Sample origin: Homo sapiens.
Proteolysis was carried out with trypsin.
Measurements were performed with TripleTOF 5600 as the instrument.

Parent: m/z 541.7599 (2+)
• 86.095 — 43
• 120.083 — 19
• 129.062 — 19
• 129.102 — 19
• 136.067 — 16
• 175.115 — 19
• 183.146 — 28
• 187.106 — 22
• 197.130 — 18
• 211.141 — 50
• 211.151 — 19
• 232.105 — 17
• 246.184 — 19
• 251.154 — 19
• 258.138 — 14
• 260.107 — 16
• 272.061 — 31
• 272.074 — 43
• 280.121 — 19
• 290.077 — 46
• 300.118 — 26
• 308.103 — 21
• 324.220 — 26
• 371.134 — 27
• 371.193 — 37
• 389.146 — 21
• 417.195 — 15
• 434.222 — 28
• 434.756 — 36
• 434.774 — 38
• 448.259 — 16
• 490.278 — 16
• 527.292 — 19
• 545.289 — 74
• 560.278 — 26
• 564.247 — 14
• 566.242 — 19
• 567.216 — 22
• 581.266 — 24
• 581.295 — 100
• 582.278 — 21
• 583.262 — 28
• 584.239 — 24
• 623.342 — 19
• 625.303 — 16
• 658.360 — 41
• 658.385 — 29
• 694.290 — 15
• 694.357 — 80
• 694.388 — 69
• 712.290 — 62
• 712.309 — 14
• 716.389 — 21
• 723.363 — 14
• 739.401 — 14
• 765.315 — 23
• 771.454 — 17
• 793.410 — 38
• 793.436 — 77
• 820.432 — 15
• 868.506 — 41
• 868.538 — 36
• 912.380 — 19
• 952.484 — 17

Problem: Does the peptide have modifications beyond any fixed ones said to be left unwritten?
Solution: Yes, this peptide carries carbamidomethylation on C2 and carbamidomethylation on C6.

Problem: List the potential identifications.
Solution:
1) EC[Carbamidomethyl]VIFC[Carbamidomethyl]VR [very strong, 98%]

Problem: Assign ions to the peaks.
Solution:
mz,ion
434.222,y3 +C[Carbamidomethyl]VR
581.295,y4 +F
694.357,y5 +I
793.436,y6 +V
290.077,b2 +EC[Carbamidomethyl]
389.146,b3 +V
417.195,y3-NH3
564.247,y4-NH3
272.074,b2-H2O
371.134,b3-H2O
86.095,L/I immonium
120.083,F immonium

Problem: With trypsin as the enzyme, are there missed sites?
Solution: No, none.

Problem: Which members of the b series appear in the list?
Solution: b2 and b3.

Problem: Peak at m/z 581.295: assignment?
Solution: You are looking at y4 at m/z 581.295, which corresponds to the last 4 residues (FCVR), charge 1+.